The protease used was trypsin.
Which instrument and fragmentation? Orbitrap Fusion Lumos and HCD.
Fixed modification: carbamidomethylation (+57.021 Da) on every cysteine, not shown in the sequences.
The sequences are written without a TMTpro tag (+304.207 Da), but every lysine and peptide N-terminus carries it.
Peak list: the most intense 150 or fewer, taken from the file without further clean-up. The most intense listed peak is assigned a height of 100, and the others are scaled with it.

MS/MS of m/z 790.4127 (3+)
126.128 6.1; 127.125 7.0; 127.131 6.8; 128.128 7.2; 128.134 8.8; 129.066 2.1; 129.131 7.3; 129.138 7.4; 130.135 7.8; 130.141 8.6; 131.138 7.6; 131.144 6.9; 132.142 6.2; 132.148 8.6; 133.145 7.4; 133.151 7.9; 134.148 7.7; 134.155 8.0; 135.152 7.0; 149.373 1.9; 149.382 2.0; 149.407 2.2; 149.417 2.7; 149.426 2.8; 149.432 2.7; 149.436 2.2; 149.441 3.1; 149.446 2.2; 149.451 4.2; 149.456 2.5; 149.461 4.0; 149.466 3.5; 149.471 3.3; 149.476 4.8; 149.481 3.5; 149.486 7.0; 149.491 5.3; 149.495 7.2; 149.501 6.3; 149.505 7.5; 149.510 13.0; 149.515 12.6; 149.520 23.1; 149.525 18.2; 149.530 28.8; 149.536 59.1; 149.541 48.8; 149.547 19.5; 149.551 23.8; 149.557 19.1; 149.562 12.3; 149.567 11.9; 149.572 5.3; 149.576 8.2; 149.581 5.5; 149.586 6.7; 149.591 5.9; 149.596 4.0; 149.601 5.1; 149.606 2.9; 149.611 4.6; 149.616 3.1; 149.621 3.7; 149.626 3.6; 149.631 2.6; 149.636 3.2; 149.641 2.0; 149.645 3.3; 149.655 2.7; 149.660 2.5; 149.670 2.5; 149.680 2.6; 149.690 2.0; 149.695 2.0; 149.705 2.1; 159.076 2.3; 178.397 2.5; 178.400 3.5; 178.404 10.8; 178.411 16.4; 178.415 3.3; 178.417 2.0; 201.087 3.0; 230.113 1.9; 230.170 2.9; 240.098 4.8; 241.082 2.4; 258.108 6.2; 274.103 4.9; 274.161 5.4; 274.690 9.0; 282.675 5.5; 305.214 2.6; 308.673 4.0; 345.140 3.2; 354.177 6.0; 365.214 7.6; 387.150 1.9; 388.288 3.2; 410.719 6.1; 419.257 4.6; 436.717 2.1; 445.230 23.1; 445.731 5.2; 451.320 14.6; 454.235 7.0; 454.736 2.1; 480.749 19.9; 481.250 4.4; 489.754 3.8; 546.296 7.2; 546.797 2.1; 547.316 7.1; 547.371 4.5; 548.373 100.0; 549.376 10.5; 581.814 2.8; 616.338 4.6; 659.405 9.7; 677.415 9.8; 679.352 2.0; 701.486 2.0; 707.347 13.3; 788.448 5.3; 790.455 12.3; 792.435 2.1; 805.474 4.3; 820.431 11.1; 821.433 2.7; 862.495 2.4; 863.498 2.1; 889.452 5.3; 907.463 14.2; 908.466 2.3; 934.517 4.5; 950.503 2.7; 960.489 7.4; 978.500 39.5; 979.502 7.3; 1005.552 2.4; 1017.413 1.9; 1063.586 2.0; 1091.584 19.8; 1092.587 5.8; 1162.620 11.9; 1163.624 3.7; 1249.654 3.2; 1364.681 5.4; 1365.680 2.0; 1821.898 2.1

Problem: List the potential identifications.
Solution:
1. NQCLSAIASDAEQEPK - near certain

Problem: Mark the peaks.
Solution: 451.32 y1, 548.37 y2, 274.69 y2^2, 677.42 y3, 805.47 y4, 934.52 y5, 1005.55 y6, 419.26 b1, 547.32 b2, 707.35 b3, 820.43 b4, 907.46 b5, 978.50 b6, 1091.58 b7, 1162.62 b8, 1249.65 b9, 1364.68 b10, 659.41 y3-H2O, 788.45 y4-NH3, 889.45 b5-H2O, 960.49 b6-H2O, 679.35 a3, 792.44 a4, 950.50 a6, 1063.59 a7, 274.10 int ASD, 345.14 int ASDA, 387.15 int EQE, 305.21 intact tag, 126.13 reporter ion, 127.13 reporter ion, 127.13 reporter ion, 128.13 reporter ion, 128.13 reporter ion, 129.13 reporter ion, 129.14 reporter ion, 130.14 reporter ion, 130.14 reporter ion, 131.14 reporter ion, 131.14 reporter ion, 132.14 reporter ion, 132.15 reporter ion, 133.15 reporter ion, 133.15 reporter ion, 134.15 reporter ion, 134.16 reporter ion, 135.15 reporter ion, 549.38 y2 M+1, 821.43 b4 M+1, 908.47 b5 M+1, 979.50 b6 M+1, 1092.59 b7 M+1, 1163.62 b8 M+1, 1365.68 b10 M+1